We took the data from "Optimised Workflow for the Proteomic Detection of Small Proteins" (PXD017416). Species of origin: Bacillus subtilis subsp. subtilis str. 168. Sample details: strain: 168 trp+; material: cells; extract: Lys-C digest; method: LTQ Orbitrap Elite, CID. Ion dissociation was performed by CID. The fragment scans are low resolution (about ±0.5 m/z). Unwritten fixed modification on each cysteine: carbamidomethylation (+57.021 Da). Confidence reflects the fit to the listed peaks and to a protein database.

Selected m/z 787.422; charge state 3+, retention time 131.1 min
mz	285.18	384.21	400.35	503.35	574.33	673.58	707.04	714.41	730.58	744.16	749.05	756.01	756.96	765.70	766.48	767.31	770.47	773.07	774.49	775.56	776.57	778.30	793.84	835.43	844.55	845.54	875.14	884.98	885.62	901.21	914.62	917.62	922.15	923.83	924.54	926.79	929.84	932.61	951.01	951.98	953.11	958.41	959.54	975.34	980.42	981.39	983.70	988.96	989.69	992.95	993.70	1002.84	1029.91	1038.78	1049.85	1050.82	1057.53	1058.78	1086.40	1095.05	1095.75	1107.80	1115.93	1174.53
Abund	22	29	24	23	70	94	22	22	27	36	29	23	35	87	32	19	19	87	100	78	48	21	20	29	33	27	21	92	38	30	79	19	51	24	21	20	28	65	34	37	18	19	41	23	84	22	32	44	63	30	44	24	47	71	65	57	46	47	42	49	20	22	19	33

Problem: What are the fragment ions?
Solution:
b2 285.18
b3 384.21
y4 503.35
y5 574.33
y20 3+ 730.58
y7 774.49
b14 2+ 793.84
b15-H2O 2+ 835.43
b15 2+ 844.55
y8 845.54
y16 2+ 875.14
b17 2+ 929.84
y17 2+ 932.61
y9 959.54
y18 2+ 988.96
y19 2+ 1038.78
b9 1058.78
y20 2+ 1095.05
b20 2+ 1107.80

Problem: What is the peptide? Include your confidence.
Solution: (carb)-QLVLDPVHIDVENATVAENIK
Confidence in the match: highly likely, 85%
Lower-ranked matches: other (less likely, 15%)